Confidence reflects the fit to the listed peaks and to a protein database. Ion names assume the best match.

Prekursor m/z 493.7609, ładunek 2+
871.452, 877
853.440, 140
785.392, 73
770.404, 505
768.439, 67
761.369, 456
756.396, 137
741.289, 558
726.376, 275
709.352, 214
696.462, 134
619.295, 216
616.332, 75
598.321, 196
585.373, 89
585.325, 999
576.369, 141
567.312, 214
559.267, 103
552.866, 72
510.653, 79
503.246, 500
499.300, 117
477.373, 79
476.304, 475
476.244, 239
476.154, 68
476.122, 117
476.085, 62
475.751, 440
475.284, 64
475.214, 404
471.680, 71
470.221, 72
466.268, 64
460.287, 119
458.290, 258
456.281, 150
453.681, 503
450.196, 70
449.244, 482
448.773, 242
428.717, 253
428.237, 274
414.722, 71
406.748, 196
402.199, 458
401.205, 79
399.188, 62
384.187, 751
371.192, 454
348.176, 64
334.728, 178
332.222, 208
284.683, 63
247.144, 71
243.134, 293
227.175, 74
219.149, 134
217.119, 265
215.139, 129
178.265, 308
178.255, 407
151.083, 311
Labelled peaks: b5 585.33 | b8 871.45 | y4-H2O 384.19 | b7 770.40 | y5 503.25 | y4 402.20 | b3 371.19 | b2 243.13 | y7-H2O 726.38 | y2 217.12 | b5-H2O 567.31 | y6-H2O 598.32 | b8-H2O 853.44 | a2 215.14 | y6 616.33 | b4-H2O 466.27
Peptide candidates:
1. LEQLTGQTP: 99%
Calculated monoisotopic mass: 985.5080 Da; Cleavages seen: 6 of 8; Protein: Large ribosomal subunit protein uL5 (RPL11, P62913); Position in protein: 40-48; Order not shown by the fragments: L1-E2, G6-Q7

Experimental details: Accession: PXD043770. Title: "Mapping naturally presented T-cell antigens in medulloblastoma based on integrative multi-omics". The biological source of the sample is Homo sapiens. The sample: material: brain tumor tissue; clinical group: medulloblastoma; extract: HLA class I immunoprecipitation (W6/32). Digestion: none; peptides measured without protease treatment. For these measurements the instrument was Orbitrap Fusion Lumos and fragmentation was done by CID.